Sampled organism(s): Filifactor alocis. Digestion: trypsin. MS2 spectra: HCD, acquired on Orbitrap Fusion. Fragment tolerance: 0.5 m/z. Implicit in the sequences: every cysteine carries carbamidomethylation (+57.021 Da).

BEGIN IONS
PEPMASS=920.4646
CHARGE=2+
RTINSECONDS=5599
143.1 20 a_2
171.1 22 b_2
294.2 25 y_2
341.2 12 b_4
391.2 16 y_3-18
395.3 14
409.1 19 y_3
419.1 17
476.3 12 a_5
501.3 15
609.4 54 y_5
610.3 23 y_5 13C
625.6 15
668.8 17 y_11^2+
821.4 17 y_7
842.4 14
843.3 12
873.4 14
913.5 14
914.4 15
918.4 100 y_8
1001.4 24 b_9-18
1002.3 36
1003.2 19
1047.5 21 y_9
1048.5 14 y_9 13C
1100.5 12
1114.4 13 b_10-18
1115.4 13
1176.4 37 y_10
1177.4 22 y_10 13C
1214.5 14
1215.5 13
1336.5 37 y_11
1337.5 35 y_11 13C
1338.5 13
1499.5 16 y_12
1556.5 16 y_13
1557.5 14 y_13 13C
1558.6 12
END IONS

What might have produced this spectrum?
GILGYCEEPLVSIDFK
Probability: 99%
Could also be: none

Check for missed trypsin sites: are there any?
Zero missed sites.